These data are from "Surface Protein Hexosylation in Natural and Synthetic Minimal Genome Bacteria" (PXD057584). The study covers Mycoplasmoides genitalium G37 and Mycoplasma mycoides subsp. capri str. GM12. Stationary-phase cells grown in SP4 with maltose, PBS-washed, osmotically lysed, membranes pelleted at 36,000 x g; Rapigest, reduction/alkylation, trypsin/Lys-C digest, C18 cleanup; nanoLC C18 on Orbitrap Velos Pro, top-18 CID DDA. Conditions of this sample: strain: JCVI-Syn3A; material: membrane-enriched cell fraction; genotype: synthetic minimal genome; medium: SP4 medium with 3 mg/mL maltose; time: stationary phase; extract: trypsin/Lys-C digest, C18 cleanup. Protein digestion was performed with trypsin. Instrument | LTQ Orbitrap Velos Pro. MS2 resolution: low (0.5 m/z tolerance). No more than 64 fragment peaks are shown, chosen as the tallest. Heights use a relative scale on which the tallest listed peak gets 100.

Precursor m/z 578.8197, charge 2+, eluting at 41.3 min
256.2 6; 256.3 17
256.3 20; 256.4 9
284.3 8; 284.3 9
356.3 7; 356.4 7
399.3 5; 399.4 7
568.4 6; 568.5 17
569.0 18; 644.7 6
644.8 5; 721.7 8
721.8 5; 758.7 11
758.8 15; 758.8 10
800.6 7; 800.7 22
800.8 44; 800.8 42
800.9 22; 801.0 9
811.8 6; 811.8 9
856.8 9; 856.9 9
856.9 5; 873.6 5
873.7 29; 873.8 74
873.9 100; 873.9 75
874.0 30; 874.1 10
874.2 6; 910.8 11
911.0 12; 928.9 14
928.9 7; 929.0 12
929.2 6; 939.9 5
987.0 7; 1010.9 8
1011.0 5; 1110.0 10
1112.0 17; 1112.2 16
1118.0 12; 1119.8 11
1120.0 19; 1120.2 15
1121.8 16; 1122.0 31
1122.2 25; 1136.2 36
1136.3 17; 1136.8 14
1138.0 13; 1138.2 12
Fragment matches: 644.7 y_6, 758.8 y_7 +N, 873.9 y_8 +D, 284.3 b_2 +(cam)-II, 399.4 b_3 +D, 811.8 b_7, 939.9 b_8 +Q, 1010.9 b_9 +A, 856.8 y_8-NH3, 256.3 a_2
Best candidate: (cam)-IIDNANLQAK 40%